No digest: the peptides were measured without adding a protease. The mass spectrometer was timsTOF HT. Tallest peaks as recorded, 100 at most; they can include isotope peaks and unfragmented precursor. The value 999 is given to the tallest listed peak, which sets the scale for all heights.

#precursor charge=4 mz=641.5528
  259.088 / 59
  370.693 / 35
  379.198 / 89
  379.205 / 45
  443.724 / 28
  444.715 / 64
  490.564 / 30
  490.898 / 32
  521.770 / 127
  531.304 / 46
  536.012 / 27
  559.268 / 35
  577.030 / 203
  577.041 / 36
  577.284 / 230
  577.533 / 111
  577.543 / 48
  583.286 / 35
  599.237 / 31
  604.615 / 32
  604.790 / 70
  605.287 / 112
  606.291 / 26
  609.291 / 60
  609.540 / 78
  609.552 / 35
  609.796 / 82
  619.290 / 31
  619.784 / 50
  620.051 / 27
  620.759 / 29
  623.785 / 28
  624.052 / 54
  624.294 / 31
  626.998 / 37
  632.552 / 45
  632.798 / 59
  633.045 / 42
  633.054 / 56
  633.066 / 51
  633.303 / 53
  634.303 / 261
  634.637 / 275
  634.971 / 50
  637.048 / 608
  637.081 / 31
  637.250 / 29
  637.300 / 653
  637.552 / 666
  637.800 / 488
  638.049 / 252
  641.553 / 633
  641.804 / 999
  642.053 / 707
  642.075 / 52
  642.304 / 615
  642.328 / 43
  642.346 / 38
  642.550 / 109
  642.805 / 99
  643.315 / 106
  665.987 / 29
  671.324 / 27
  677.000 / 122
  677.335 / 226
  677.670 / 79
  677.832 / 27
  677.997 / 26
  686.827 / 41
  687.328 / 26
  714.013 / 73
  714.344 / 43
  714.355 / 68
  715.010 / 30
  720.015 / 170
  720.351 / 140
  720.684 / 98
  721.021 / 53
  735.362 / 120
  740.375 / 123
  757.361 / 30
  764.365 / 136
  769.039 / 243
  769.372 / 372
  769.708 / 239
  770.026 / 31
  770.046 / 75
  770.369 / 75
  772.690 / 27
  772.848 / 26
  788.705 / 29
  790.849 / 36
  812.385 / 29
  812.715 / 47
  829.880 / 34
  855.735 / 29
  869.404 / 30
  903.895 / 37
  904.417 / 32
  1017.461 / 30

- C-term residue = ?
  A (alanine).

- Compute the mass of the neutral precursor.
  (m/z − 1.00728) × 4 = 2562.182 Da.

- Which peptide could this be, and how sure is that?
  EEFEKSRMGPSGGEGVEPERREA [confident]

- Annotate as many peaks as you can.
  641.804: p 4+ M+1; 642.053: p 4+ M+2; 637.552: p-NH3 4+ M+1; 637.300: p-NH3 4+; 641.553: p 4+; 642.304: p 4+ M+3; 637.048: p-H2O 4+; 637.800: p-NH3 4+ M+2; 769.372: y21 3+ M+1; 634.637: y18 3+ M+1; 634.303: y18 3+; 638.049: p-NH3 4+ M+3; 769.039: y21 3+; 769.708: y21 3+ M+2; 577.284: y10-H2O 2+; 677.335: y19 3+ M+1; 577.030: y21 4+; 720.015: y20 3+; 720.351: y20 3+ M+1; 521.770: y9 2+; 740.375: y6-NH3; 677.000: y19 3+; 735.362: y14 2+; 605.287: y17 3+; 643.315: y12 2+; 720.684: y20 3+ M+2; 379.198: y6 2+; 609.796: y22 4+ M+2; 677.670: y19 3+ M+2; 609.540: y22 4+ M+1; 770.046: y21 3+ M+3; 444.715: b7-H2O 2+; 609.291: y22 4+; 259.088: b2; 721.021: y20 3+ M+3; 634.971: y18 3+ M+2; 531.304: y4; 686.827: y13 2+; 903.895: b17 2+; 370.693: y6-NH3 2+; 490.898: y14 3+ M+1; 869.404: y7-NH3; 490.564: y14 3+; 443.724: y7 2+; 687.328: y13 2+ M+1